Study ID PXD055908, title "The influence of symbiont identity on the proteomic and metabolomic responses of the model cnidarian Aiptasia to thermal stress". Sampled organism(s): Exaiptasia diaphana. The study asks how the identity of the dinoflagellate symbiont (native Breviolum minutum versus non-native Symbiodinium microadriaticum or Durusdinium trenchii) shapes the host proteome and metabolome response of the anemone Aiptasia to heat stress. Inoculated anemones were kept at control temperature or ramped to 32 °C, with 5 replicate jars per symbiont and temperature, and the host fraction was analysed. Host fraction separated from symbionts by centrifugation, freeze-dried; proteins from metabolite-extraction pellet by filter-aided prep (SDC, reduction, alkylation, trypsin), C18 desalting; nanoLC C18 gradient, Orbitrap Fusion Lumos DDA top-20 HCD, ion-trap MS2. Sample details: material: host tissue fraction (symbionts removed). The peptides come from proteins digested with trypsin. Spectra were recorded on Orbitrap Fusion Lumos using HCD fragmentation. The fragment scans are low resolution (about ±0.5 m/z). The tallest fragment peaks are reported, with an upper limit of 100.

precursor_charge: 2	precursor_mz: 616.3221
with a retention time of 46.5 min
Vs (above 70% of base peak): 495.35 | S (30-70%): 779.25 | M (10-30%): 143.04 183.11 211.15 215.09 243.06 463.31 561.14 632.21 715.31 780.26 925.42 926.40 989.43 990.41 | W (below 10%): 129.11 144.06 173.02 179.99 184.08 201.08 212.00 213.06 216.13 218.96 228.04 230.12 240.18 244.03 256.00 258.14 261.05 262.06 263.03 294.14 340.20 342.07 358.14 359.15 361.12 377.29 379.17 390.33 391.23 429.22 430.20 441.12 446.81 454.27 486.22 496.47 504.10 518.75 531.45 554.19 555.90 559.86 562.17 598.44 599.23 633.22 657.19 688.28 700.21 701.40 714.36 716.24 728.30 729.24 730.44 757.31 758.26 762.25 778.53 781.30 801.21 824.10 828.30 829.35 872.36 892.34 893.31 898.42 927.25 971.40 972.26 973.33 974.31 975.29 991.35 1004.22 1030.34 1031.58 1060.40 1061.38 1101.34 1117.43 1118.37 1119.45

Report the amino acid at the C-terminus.
That is arginine (R).

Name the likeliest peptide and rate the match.
IEPIM[Oxidation]AGLESR, 99%

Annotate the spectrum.
- 495.35: y9^2+
- 779.25: y7
- 989.43: y9
- 215.09: a2
- 632.21: y6
- 990.41: y9 isotope
- 243.06: b2
- 561.14: y5
- 780.26: y7 isotope
- 262.06: y2
- 892.34: y8
- 446.81: y8^2+
- 633.22: y6 isotope
- 893.31: y8 isotope
- 504.10: y4
- 562.17: y5 isotope
- 728.30: b7